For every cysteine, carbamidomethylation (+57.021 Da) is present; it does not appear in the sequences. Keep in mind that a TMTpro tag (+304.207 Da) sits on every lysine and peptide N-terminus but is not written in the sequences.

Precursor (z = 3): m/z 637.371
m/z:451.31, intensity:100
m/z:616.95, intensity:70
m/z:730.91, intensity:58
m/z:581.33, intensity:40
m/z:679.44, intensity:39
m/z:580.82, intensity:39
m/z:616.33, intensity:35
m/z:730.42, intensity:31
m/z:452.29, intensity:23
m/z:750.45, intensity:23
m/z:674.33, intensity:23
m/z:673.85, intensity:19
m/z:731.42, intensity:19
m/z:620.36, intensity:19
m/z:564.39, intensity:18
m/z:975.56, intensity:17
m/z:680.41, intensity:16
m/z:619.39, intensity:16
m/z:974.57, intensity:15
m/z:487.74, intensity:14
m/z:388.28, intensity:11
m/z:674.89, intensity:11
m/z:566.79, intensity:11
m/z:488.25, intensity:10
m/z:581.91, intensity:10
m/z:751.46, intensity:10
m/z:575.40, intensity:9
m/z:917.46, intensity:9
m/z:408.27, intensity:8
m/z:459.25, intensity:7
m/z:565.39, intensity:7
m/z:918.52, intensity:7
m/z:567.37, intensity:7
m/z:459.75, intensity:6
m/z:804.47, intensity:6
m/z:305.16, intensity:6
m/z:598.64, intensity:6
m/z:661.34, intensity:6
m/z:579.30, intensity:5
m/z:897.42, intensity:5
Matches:
  QAATQLGWADLK (near certain)
Source protein: Aminopeptidase (KY5_1803c, A0A291Q4Z8)
Fragment ions:
- 451.31: y_1
- 452.29: y_1 iso1
- 459.25: b_6 2+
- 487.74: b_7 2+
- 564.39: y_2
- 565.39: y_2 iso1
- 575.40: b_3
- 580.82: b_8 2+
- 616.33: b_9 2+
- 661.34: y_3-H2O
- 674.33: b_10 2+
- 679.44: y_3
- 680.41: y_3 iso1
- 730.42: b_11 2+
- 750.45: y_4
- 751.46: y_4 iso1
- 804.47: b_5
- 917.46: b_6
- 974.57: b_7
- 975.56: y_6-H2O

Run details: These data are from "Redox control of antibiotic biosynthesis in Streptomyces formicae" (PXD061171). The sample was taken from Streptomyces formicae. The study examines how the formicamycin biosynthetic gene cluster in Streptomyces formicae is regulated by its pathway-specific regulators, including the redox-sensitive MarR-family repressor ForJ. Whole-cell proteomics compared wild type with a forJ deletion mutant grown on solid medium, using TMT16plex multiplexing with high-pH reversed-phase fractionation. For digestion, trypsin was used. Instrument: Orbitrap Eclipse, CID. Fragments were measured at unit resolution, so match them within 0.5 m/z.